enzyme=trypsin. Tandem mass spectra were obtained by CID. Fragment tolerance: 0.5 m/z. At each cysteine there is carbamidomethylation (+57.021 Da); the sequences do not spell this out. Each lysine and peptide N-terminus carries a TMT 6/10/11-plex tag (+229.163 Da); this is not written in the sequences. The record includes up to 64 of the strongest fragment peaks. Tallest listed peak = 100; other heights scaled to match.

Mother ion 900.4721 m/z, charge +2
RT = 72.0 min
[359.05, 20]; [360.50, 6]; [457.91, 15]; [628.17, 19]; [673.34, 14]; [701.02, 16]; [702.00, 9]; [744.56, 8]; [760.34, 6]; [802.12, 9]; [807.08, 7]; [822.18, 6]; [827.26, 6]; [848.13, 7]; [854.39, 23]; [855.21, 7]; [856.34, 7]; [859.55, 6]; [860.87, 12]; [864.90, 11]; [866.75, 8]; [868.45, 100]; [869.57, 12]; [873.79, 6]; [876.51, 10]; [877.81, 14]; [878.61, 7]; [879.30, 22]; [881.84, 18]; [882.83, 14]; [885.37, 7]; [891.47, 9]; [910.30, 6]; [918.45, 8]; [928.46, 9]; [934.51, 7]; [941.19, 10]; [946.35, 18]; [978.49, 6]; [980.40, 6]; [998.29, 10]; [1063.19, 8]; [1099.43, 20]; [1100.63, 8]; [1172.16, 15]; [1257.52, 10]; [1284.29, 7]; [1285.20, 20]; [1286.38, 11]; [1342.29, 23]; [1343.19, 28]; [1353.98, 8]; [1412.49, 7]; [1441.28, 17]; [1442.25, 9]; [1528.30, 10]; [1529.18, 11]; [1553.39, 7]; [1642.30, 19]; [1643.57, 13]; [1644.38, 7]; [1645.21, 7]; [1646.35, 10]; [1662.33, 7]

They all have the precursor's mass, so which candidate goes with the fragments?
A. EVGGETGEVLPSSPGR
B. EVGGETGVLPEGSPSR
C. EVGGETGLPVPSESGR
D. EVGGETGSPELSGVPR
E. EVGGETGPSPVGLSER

EVGGETGSPELSGVPR (D).

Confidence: 0.99
Peak assignments: 359.05 b1+ | 457.91 b2+ | 628.17 y6+ | 701.02 b5+ | 702.00 b5+ isotope | 802.12 b6+ | 854.39 y8+ | 855.21 y8+ isotope | 891.47 parent-H2O++ | 941.19 y9+ | 946.35 b8+ | 998.29 y10+ | 1099.43 y11+ | 1100.63 y11+ isotope | 1172.16 b10+ | 1285.20 y13+ or b11+ | 1342.29 y14+ | 1441.28 y15+ | 1442.25 y15+ isotope | 1528.30 b14+ | 1529.18 b14+ isotope